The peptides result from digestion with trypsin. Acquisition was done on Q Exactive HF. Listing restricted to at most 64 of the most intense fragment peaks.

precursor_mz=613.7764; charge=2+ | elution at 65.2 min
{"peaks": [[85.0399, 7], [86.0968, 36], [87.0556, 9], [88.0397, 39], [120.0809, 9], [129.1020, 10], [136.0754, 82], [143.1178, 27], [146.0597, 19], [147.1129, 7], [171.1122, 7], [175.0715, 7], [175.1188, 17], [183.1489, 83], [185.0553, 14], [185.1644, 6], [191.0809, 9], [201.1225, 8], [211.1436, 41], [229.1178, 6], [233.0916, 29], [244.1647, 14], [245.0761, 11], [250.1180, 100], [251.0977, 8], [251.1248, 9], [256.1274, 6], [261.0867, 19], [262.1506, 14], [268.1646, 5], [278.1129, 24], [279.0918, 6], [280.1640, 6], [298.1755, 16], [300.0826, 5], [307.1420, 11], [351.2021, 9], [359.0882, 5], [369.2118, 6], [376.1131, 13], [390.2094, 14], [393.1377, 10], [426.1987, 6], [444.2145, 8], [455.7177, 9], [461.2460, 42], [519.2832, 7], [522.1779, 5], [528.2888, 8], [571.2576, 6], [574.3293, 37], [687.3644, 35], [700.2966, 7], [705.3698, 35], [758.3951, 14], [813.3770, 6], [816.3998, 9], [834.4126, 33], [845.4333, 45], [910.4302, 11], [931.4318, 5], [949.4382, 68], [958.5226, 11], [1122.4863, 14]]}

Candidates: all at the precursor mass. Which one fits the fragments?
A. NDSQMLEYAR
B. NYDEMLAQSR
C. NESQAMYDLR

The answer is B, NYDEMLAQSR.

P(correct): 0.99
Fragment matches: 250.1180 -> a2, 136.0754 -> immonium Y, 949.4382 -> y8, 461.2460 -> y4, 88.0397 -> immonium D, 574.3293 -> y5, 86.0968 -> immonium L/I, 687.3644 -> y6-H2O, 705.3698 -> y6, 834.4126 -> y7, 278.1129 -> b2, 261.0867 -> b2-NH3, 175.1188 -> y1, 390.2094 -> y3, 262.1506 -> y2, 376.1131 -> b3-NH3, 245.0761 -> internal-DE, 393.1377 -> b3, 87.0556 -> a1, 816.3998 -> y7-H2O, 444.2145 -> y4-NH3, 522.1779 -> b4, 931.4318 -> y8-H2O
Likely interfering peptide: DSDPLETYC(+57.02)K (2+), giving 147.1129 -> y1, 307.1420 -> y2, 571.2576 -> y4, 700.2966 -> y5, 813.3770 -> y6, 910.4302 -> y7